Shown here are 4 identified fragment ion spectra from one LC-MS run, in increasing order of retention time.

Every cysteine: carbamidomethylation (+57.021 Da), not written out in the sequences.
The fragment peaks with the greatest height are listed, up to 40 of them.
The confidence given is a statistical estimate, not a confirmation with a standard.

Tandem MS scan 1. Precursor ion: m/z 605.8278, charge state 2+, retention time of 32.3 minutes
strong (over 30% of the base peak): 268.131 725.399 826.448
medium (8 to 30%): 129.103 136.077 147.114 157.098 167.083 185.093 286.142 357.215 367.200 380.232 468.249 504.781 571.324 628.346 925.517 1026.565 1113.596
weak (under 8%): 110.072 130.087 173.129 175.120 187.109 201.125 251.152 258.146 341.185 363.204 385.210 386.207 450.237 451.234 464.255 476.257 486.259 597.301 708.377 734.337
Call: PSTVTPGPAQQK - 0.99
Formula: C52H87N15O18
Theoretical neutral mass: 1209.6354 Da
Bond coverage: 8 of 11
Protein's organism: Homo sapiens
Labelled peaks: 129.103 is y1-H2O, 130.087 is y1-NH3, 147.114 is y1, 157.098 is a2, 167.083 is b2-H2O, 173.129 is internal TV-CO, 185.093 is b2, 201.125 is internal TV, 258.146 is a3, 268.131 is b3-H2O, 286.142 is b3, 357.215 is a4, 363.204 is y7(2+), 367.200 is b4-H2O, 385.210 is b4, 386.207 is y3-NH3, 451.234 is internal PGPAQ, 468.249 is b5-H2O, 486.259 is b5, 504.781 is y10-H2O(2+), 571.324 is y5, 628.346 is y6, 708.377 is y7-NH3, 725.399 is y7, 826.448 is y8, 925.517 is y9, 1026.565 is y10, 1113.596 is y11

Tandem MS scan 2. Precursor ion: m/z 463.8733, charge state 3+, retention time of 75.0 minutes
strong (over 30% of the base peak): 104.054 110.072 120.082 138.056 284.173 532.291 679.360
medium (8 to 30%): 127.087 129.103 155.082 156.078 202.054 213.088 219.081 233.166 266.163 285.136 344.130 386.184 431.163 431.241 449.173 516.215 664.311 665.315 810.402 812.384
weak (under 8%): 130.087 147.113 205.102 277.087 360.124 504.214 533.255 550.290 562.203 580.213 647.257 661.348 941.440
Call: AM[+15.9949]ETMMFTFHK - 0.99
Formula: C61H92N14O17S3
Theoretical neutral mass: 1388.5927 Da
Bond coverage: 8 of 10
Protein's organism: Homo sapiens
Labelled peaks: 104.054 is immonium M, 110.072 is immonium H, 120.082 is immonium F, 129.103 is y1-H2O, 130.087 is y1-NH3, 147.113 is y1, 155.082 is b2-CH4SO, 219.081 is b2, 266.163 is y2-H2O, 277.087 is internal M[+15.9949]E, 284.173 is y2, 285.136 is internal FH, 386.184 is internal TFH, 431.163 is b4-H2O, 431.241 is y3, 449.173 is b4, 516.215 is b5-CH4SO, 532.291 is y4, 533.255 is internal FTFH, 562.203 is b5-H2O, 580.213 is b5, 647.257 is b6-CH4SO, 661.348 is y5-H2O, 679.360 is y5, 810.402 is y6, 941.440 is y7

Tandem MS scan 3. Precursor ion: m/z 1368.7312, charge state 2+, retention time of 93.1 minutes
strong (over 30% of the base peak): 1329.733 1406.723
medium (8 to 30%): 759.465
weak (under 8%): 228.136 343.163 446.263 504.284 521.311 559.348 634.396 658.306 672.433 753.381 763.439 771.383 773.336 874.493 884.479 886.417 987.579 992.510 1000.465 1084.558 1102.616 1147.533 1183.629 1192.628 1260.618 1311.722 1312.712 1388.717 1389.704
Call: AAYLNKVELEAKVDSLNDEINFLK - 0.90
Formula: C123H198N30O40
Theoretical neutral mass: 2735.4382 Da
Bond coverage: 6 of 23
Protein's organism: Homo sapiens
Labelled peaks: 228.136 is internal LN, 343.163 is internal LND, 504.284 is y4-NH3, 521.311 is y4, 634.396 is y5, 763.439 is y6, 992.510 is y8, 1192.628 is y10, 1388.717 is y12-H2O, 1389.704 is y12-NH3, 1406.723 is y12

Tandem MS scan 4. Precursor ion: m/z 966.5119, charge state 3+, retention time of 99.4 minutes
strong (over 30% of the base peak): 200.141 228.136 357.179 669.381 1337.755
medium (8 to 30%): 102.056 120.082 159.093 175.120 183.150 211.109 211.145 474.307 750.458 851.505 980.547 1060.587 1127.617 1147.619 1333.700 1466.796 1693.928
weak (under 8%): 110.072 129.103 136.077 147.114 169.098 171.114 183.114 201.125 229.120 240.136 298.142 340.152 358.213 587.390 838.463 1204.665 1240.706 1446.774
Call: LQQQTTTTSSKNLEPLFETYLSVLR - 0.90
Formula: C128H209N33O43
Theoretical neutral mass: 2896.5182 Da
Bond coverage: 11 of 24
Protein's organism: Homo sapiens
Labelled peaks: 102.056 is immonium E, 120.082 is immonium F, 136.077 is immonium Y, 175.120 is y1, 183.114 is internal LS-H2O, 183.150 is internal PL-CO, 200.141 is internal NL-CO, 201.125 is internal LS, 211.145 is internal PL, 228.136 is internal NL, 357.179 is internal NLE, 358.213 is internal PLF, 474.307 is y4, 587.390 is y5, 669.381 is y11(2+), 750.458 is y6, 838.463 is y14-H2O(2+), 851.505 is y7, 980.547 is y8, 1127.617 is y9, 1240.706 is y10, 1337.755 is y11, 1466.796 is y12, 1693.928 is y14

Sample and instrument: The sample material stems from Homo sapiens. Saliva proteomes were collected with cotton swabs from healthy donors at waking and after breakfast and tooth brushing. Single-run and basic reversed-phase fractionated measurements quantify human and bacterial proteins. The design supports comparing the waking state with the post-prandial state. Sample details: material: saliva; clinical group: healthy; fraction: 5. Fragmentation: HCD.